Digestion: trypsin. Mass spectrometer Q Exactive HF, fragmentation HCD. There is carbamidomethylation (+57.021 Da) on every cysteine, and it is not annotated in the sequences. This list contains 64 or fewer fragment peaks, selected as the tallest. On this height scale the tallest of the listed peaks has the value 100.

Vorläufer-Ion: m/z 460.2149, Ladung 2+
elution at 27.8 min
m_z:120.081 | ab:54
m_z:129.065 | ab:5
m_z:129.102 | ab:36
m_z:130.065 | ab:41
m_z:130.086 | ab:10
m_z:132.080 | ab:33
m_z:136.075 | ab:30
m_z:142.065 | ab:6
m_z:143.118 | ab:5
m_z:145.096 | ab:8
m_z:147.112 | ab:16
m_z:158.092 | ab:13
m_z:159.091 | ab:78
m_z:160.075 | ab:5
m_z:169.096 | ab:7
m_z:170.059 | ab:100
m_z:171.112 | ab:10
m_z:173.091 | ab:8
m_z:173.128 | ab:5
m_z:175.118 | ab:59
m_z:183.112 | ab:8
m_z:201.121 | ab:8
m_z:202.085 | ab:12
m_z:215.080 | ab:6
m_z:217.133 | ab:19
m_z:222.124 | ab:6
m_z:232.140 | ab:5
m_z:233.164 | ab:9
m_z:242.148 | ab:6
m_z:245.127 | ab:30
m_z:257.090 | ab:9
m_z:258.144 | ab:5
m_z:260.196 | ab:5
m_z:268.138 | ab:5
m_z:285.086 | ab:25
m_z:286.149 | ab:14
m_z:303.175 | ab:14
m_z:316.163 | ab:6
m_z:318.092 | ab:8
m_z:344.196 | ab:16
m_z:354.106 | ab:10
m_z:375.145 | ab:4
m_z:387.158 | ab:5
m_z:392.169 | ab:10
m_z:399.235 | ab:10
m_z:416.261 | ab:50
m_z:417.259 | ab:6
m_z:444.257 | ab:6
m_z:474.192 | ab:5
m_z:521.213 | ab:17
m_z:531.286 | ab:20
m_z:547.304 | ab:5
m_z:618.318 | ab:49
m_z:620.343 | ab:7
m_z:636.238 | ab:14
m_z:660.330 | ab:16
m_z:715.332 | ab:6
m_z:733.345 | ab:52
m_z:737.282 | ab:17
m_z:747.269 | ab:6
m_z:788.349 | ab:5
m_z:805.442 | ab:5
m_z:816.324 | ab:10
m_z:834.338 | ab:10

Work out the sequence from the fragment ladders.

At charge 2+, a precursor m/z of 460.2149 gives a neutral mass of 918.415 Da.

y ladder (C-terminus first), start = water + proton (19.018):
y1 175.118: +156.100 = R
y2 303.175: +128.057 = Q
y3 416.261: +113.086 = L/I
y4 531.286: +115.025 = D
y5 618.318: +87.032 = S
y6 733.345: +115.027 = D
From the last y ion up to MH+: 186.08 = W

Calculated mass 918.420 Da; matched peptide WDSDLQR. The steps do not tell L from I, so the letters chosen there are not shown by the ladders.

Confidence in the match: 0.99
Labelled peaks: 158.092 -> y1-NH3, 159.091 -> imm(W), 175.118 -> y1, 286.149 -> y2-NH3, 303.175 -> y2, 318.092 -> DSD internal, 399.235 -> y3-NH3, 416.261 -> y3, 531.286 -> y4, 618.318 -> y5, 715.332 -> y6-H2O, 733.345 -> y6